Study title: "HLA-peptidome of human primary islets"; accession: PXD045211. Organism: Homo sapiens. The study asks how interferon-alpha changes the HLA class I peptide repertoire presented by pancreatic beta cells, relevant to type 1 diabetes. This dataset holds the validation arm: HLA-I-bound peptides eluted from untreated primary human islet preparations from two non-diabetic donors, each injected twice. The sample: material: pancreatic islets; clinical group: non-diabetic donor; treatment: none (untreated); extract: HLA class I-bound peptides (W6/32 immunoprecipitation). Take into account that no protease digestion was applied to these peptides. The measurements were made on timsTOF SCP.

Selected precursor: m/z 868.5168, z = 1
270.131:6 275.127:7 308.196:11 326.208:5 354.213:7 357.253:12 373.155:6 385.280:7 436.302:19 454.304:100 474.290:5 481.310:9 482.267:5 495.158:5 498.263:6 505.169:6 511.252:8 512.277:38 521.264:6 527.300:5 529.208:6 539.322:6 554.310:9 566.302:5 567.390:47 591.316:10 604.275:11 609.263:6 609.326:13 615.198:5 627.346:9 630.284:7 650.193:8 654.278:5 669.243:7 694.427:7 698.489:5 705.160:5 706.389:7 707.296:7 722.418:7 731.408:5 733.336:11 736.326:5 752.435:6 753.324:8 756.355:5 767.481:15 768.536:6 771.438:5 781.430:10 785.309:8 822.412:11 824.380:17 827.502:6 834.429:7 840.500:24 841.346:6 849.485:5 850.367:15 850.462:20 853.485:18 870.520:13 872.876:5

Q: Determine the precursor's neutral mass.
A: In daltons, 867.510, from (m/z − 1.00728) × 1.

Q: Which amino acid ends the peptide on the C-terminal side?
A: Lysine, written K.

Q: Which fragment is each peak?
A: y3 357.253, y4 454.304, y5 567.390, y7 767.481, b5 512.277, b6 609.326, b7 722.418, y4-H2O 436.302, b6-H2O 591.316, a7 694.427, internal LPP 308.196

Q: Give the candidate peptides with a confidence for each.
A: TAELPPLK
Conf.: confident, 99%

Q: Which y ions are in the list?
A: y3, y4, y5 and y7.

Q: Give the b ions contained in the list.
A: b5, b6 and b7.

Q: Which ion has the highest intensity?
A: Ion: y4. m/z: 454.304. Corresponds to the last 4 residues (PPLK), charge 1+.

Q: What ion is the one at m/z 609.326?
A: At m/z 609.326: b6, corresponding to the first 6 residues (TAELPP), charge 1+.